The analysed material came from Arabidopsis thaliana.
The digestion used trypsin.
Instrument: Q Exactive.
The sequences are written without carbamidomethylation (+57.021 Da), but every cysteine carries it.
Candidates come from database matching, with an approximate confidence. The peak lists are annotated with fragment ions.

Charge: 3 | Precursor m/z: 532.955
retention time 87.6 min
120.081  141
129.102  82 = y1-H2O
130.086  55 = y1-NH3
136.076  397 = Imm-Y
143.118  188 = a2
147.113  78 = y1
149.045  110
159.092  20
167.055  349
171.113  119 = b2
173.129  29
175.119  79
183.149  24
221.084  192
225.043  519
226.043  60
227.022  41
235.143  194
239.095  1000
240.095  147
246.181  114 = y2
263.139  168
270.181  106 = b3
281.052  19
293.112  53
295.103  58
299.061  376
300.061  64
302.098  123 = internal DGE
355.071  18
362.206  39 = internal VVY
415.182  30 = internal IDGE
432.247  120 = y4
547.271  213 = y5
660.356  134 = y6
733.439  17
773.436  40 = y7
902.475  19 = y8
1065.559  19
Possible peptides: {"AVVYVYELIDGEVK": 0.99}
Molecular formula: C75H117N15O23; Calculated monoisotopic mass: 1595.8447 Da; Matched intensity: 33%; Bond coverage: 9 of 13; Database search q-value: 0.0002; Protein: Vacuolar protein sorting-associated protein 29 (VPS29, Q9STT2); Location: 161-174; Organism: Arabidopsis thaliana; Neutral mass: 1595.843 Da; Order taken from the database: A1-V2, Y4-Y6, G11-E12